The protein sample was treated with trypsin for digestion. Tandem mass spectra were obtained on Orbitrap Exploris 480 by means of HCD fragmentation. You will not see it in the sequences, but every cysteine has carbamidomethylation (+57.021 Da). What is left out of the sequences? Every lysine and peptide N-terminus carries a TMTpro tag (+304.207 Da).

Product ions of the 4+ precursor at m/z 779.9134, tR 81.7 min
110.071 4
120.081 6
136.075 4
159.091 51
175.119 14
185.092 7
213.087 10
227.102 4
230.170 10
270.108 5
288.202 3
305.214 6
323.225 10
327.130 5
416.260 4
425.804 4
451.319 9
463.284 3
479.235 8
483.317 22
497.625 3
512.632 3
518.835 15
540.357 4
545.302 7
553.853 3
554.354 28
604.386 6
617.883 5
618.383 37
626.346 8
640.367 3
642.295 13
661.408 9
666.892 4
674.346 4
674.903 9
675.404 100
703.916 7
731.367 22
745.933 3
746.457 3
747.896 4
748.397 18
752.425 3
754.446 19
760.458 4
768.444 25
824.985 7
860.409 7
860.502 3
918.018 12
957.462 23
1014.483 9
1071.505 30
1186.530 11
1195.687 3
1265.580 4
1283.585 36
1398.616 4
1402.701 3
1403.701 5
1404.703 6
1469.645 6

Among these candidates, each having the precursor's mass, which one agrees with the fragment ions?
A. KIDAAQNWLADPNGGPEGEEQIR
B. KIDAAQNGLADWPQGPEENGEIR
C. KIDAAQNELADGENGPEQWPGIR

Final answer: A, KIDAAQNWLADPNGGPEGEEQIR. b and y ion matches: 21 for A, 10 for B and 9 for C.

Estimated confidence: 99%
Fragment ions: 675.404 b7^2+, 159.091 imm W, 618.383 b6^2+, 1071.505 y10, 554.354 b5^2+, 768.444 b8^2+, 957.462 y8, 483.317 b3^2+, 731.367 y6, 518.835 b4^2+, 175.119 y1, 918.018 b11^2+, 213.087 internal-DP, 1014.483 y9, 479.235 y8^2+, 824.985 b9^2+, 185.092 internal-DP-CO, 860.409 y7, 545.302 y4, 305.214 intact tag, 327.130 internal-DPN, 227.102 internal-PE, 666.892 b7-NH3^2+, 674.346 y5, 416.260 y3, 425.804 b2^2+, 1265.580 y12-NH3, 860.502 b10^2+, 288.202 y2